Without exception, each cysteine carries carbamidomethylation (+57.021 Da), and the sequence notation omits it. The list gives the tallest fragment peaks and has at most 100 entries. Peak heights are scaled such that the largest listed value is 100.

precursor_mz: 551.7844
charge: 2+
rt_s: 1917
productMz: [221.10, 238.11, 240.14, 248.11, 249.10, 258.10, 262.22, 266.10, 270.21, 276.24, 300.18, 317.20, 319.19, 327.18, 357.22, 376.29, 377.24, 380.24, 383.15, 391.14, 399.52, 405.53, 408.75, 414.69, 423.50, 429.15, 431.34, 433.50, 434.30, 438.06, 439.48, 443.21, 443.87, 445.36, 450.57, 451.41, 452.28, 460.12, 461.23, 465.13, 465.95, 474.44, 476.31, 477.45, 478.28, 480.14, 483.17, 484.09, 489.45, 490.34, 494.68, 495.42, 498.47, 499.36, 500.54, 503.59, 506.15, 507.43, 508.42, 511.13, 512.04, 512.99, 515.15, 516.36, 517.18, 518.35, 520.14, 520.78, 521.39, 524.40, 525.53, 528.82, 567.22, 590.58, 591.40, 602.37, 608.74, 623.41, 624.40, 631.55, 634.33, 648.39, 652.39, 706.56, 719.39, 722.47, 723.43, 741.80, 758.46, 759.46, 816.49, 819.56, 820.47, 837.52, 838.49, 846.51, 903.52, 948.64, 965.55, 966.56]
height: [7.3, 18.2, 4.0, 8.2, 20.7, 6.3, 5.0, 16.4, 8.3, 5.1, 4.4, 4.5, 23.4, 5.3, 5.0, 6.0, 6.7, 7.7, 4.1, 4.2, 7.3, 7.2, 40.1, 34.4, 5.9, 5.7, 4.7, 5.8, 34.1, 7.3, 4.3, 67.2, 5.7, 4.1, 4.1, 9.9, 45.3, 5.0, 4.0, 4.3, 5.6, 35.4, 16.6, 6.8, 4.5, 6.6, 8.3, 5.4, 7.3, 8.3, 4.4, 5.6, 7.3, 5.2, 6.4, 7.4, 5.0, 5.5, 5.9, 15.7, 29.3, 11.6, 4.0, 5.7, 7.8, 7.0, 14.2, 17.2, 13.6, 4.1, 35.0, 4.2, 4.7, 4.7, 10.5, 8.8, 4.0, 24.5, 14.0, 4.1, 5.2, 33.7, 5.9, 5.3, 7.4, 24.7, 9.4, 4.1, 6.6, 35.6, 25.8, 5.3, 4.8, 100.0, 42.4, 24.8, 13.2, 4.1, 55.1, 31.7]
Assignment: HQS[Formyl]VFTVTR
Reliability: fairly confident
Mods: formylation on S3 | Formula: C48H75N15O15 | Calculated mass: 1101.5567 Da | Matched intensity: 29% | Bond coverage: 6 of 8 | Measured neutral mass: 1101.554 Da
Peak identities:
y7 837.52
y8 965.55
y7 13C 838.49
y8 13C 966.56
y6 722.47
y5 623.41
b2-NH3 249.10
a2 238.11
y4 476.31
b2 266.10
y6 13C 723.43
b2-H2O 248.11
y4 13C 477.45
y7-H2O 819.56
y2 276.24
y3-H2O 357.22

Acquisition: Species in the dataset: Mus musculus and Rattus norvegicus. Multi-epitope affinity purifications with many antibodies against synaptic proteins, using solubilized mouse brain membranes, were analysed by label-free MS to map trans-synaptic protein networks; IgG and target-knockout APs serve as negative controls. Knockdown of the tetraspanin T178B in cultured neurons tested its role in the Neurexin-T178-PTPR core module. The sample: material: brain membrane fraction; treatment: affinity purification with anti-GBRA1; method: Orbitrap Elite, CID top10. Proteolytic enzyme: trypsin. Fragments were measured at unit resolution, so match them within 0.5 m/z.